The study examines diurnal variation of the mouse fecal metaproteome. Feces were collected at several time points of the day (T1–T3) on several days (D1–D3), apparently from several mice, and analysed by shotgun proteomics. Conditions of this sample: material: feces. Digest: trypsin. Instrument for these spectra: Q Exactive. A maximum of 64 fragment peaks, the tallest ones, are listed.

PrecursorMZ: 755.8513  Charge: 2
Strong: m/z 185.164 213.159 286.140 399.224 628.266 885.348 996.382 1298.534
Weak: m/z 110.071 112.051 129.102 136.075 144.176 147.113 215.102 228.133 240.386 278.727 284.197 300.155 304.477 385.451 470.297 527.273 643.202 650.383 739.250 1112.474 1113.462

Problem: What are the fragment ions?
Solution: y1 147.113 | y5 628.266 | y7 885.348 | y9 1112.474 | y11 1298.534 | b2 213.159 | b3 284.197 | b4 399.224 | y1-18 129.102 | y8-17 996.382 | a2 185.164 | int(DV) 215.102 | int(VQ) 228.133 | int(ADV) 286.140 | int(LAD) 300.155 | H immonium 110.071

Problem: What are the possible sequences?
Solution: VLADVQPC(cam)HDNDK - firm, 99%